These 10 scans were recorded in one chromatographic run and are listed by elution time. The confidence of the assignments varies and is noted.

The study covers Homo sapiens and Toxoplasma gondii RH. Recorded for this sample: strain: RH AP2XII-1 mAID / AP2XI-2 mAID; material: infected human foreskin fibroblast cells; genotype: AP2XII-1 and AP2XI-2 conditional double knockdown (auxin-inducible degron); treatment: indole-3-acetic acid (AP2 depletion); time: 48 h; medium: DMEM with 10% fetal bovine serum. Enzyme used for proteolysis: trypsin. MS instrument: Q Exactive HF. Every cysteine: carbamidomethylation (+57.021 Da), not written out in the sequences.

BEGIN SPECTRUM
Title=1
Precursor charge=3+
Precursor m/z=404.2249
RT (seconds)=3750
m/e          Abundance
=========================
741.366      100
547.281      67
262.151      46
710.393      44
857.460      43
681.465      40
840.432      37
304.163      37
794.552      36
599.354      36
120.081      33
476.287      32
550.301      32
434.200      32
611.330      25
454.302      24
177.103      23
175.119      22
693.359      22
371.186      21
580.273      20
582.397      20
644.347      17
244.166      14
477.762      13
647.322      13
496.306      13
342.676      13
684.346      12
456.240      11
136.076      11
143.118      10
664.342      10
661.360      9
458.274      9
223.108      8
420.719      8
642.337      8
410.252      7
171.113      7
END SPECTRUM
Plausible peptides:
1) KYLAANFVER	very high
Explained intensity: 22% | Measured neutral mass: 1209.653 Da | Stretches of unproven order: K1-A4, F7-V8
Peaks accounted for:
  120.081 immonium F
  136.076 immonium Y
  175.119 y1
  304.163 y2
  458.274 b4-H2O
  476.287 b4
  550.301 y4
  644.347 b6-NH3
  647.322 y5-NH3
  664.342 y5

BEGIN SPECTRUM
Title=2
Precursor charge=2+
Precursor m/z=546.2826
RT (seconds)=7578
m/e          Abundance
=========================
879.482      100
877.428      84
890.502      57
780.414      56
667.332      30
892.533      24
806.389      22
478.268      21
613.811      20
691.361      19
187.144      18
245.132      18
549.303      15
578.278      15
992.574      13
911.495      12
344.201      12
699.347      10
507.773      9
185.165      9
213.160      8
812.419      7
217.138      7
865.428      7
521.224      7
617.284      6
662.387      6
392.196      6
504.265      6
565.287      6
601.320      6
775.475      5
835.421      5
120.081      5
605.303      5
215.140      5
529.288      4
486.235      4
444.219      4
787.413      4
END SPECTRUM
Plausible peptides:
1) TLADIWMNK	very high
Explained intensity: 25% | Measured neutral mass: 1090.551 Da | Stretches of unproven order: T1-L2, M7-K9
Peaks accounted for:
  187.144 a2
  215.140 b2
  392.196 y3
  486.235 int. ADIW
  578.278 y4
  691.361 y5
  806.389 y6
  877.428 y7
Another precursor seems to contribute: VVDLLAPYAK (2+), giving y4 478.268, y5 549.303, y6 662.387, y7 775.475, y8 890.502

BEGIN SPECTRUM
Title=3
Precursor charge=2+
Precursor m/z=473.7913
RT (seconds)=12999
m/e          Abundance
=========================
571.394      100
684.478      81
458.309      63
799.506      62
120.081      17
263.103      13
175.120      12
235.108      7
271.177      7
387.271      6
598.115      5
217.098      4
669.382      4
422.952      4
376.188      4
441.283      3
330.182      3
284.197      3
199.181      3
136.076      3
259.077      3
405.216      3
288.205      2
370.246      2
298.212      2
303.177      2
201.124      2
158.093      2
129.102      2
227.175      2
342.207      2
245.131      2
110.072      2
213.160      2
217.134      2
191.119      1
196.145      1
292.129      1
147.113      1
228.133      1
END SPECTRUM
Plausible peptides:
1) FDIIAVLR	very high
Explained intensity: 89% | Measured neutral mass: 945.568 Da | Stretches of unproven order: none
Peaks accounted for:
  120.081 immonium F
  158.093 y1-NH3
  175.120 y1
  199.181 int. II-CO
  213.160 int. VL
  227.175 int. II
  235.108 a2
  263.103 b2
  271.177 y2-NH3
  284.197 int. IAV
  288.205 y2
  298.212 int. IIA
  370.246 y3-NH3
  376.188 b3
  387.271 y3
  441.283 y4-NH3
  458.309 y4
  571.394 y5
  684.478 y6
  799.506 y7

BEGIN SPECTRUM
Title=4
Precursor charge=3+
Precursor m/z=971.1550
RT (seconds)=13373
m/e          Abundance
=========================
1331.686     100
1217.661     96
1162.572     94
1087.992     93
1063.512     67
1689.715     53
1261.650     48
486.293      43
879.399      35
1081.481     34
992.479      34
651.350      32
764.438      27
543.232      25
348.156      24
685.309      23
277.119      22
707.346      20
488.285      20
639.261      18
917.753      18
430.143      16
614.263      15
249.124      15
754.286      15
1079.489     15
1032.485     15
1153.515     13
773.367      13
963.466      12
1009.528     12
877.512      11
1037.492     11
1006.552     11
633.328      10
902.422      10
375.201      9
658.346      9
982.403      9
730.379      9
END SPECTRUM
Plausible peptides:
1) FEAALEAYDEAIEKNPNEILYLNNK	high
Explained intensity: 32% | Measured neutral mass: 2910.443 Da | Stretches of unproven order: F1-E2, A4-K14, P16-N17, N23-K25
Peaks accounted for:
  249.124 a2
  277.119 b2
  348.156 b3
  375.201 y3
  488.285 y4
  651.350 y5
  730.379 int. PNEILY
  764.438 y6
  877.512 y7
  1006.552 y8
  1217.661 y10
  1331.686 y11

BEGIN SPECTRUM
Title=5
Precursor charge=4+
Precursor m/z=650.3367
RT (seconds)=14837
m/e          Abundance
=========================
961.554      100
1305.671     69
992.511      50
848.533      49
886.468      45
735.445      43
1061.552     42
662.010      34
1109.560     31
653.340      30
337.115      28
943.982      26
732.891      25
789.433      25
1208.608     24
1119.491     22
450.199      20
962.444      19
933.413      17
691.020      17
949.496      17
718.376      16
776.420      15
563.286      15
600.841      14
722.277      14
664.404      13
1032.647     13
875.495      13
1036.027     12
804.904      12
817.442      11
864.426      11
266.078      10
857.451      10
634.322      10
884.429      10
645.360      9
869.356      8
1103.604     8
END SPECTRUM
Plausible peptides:
1) VLVPYM[+15.9949]GGAEFLPFVDAGEESVKK	low
Measured neutral mass: 2597.318 Da
Peaks accounted for:
  653.340 y12++
  776.420 y7
  1061.552 y10
  1305.671 y12

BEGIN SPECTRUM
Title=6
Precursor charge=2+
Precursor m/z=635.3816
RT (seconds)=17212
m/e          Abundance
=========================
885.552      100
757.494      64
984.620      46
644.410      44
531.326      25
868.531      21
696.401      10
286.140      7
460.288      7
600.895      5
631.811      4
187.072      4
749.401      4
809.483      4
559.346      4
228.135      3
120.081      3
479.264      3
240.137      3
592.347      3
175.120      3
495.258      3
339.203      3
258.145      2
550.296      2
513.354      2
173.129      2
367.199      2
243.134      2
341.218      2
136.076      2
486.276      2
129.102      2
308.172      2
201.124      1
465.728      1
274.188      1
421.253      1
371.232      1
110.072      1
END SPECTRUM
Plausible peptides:
1) EGVVQLLASVVR	very high
Explained intensity: 84% | Measured neutral mass: 1268.749 Da | Stretches of unproven order: E1-G2, S9-V10
Peaks accounted for:
  175.120 y1
  187.072 b2
  228.135 int. VQ
  258.145 a3
  274.188 y2
  286.140 b3
  341.218 int. VQL
  367.199 b4-H2O
  371.232 int. LASV
  460.288 y4
  495.258 b5-H2O
  531.326 y5
  644.410 y6
  757.494 y7
  868.531 y8-NH3
  885.552 y8
  984.620 y9

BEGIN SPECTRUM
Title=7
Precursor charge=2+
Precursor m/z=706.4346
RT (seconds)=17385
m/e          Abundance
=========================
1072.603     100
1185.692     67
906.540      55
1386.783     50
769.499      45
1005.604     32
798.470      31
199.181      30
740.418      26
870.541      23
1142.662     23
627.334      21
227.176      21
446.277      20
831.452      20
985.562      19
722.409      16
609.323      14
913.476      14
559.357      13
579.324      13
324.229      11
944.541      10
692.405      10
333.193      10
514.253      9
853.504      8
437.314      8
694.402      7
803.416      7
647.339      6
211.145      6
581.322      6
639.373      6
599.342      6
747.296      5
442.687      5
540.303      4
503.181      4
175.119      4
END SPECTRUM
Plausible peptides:
1) LLLSDTPLILWK	very high
Explained intensity: 54% | Measured neutral mass: 1410.855 Da | Stretches of unproven order: W11-K12
Peaks accounted for:
  199.181 a2
  211.145 int. PL
  227.176 b2
  324.229 int. PLI
  333.193 y2
  437.314 int. PLIL
  446.277 y3
  559.357 y4
  722.409 b7-H2O
  740.418 b7
  769.499 y6
  853.504 b8
  870.541 y7
  985.562 y8
  1072.603 y9
  1185.692 y10

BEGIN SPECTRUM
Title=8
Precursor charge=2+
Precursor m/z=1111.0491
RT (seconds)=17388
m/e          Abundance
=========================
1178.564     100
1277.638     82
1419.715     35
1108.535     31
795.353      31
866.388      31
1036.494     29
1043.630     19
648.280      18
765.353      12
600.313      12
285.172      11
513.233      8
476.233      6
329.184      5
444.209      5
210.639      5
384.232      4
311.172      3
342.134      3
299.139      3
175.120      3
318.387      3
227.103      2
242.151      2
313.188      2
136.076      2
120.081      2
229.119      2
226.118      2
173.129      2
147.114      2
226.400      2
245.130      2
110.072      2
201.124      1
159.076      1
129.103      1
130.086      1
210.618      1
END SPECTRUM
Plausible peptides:
1) AGVTDSLSAAAVAAAVAFGDEEAK	high
Explained intensity: 75% | Measured neutral mass: 2220.084 Da | Stretches of unproven order: A1-T4, S6-A9, A15-V16, G19-D20, E21-A23
Peaks accounted for:
  120.081 immonium F
  129.103 y1-H2O
  130.086 y1-NH3
  147.114 y1
  159.076 int. SA
  201.124 y2-NH3
  242.151 int. AAV
  311.172 b4-H2O
  313.188 int. AAAV
  329.184 b4
  444.209 b5
  476.233 y4
  513.233 b6-H2O
  648.280 y6
  795.353 y7
  866.388 y8
  1036.494 y10
  1178.564 y12
  1277.638 y13
  1419.715 y15

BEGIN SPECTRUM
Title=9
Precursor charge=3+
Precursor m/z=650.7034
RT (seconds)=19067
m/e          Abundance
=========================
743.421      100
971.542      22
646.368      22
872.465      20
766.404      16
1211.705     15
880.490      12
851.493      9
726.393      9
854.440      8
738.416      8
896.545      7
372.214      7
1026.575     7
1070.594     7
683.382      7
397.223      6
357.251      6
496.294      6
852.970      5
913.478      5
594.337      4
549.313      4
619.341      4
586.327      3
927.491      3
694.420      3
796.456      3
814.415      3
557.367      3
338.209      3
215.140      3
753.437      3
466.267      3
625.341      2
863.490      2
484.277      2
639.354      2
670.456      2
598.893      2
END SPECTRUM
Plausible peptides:
1) EILQPLWVVEPPNFLR	very high
Explained intensity: 66% | Measured neutral mass: 1949.088 Da | Stretches of unproven order: E1-Q4, P5-L6, N13-R16
Peaks accounted for:
  215.140 a2
  338.209 b3-H2O
  372.214 y6++
  397.223 int. PLW
  466.267 b4-H2O
  484.277 b4
  496.294 int. PLWV
  549.313 y4
  646.368 y5
  694.420 b6
  726.393 y6-NH3
  743.421 y6
  854.440 y7-H2O
  872.465 y7
  880.490 b7
  971.542 y8
  1070.594 y9
Another precursor seems to contribute: LLTEHLGYLVLHPAFPEISLPIK (4+), giving y3 357.251, y5 557.367, y8 896.545, b8 927.491, y11 1211.705

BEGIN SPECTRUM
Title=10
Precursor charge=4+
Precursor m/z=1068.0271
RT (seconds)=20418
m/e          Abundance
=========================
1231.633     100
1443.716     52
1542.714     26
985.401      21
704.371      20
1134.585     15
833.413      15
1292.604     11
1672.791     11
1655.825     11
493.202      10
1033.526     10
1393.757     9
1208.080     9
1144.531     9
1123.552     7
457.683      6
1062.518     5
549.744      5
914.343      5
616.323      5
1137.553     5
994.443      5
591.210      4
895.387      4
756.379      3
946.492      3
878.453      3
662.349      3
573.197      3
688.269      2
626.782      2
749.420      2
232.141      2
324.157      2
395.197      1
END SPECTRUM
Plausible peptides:
1) QM[+15.9949]AEDPPEALATLPTLSLEDVDKEGEEIPTSIEPFLDGR	high
Explained intensity: 65% | Measured neutral mass: 4268.079 Da | Stretches of unproven order: Q1-D5, P7-E8, L10-L13, P14-E19, D20-I28, P34-D37, G38-R39
Peaks accounted for:
  232.141 y2
  324.157 int. PPE
  573.197 b5-H2O
  591.210 b5
  616.323 y11++
  688.269 b6
  704.371 y6
  833.413 y7
  914.343 b8
  946.492 y8
  985.401 b9
  1033.526 y9
  1123.552 y20++
  1134.585 y10
  1231.633 y11
  1443.716 y26++